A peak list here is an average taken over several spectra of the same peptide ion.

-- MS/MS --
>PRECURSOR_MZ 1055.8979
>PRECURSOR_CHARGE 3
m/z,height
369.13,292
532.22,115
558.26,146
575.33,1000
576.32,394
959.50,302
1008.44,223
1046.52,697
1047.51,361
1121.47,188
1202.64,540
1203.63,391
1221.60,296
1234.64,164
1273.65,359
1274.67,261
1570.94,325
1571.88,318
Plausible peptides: {"ELVVSFGEM(ox)LIDFVPTVAGVSLAEAPAFLK": 0.90}
Monoisotopic mass: 3164.6719 Da
Explained intensity: 89%
Bonds covered: 9 of 29
Protein's organism: Zea mays
Residues the ladder does not order: E1-M9, D12-V14, P15-V17, G19-V20, L22-A25, P26-K30
Peak labels: y5 575.33; y9 959.50; y10 1046.52; y12 1202.64; y13 1273.65; y16 1570.94; b9 1008.44; b10 1121.47; b11 1234.64; y5-NH3 558.26; y5 M+1 576.32; y10 M+1 1047.51; y12 M+1 1203.63; y13 M+1 1274.67; y16 M+1 1571.88

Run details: Organism of origin: Zea mays. Fragmentation mode: HCD. Low-resolution MS/MS; allow 0.5 m/z on fragment masses.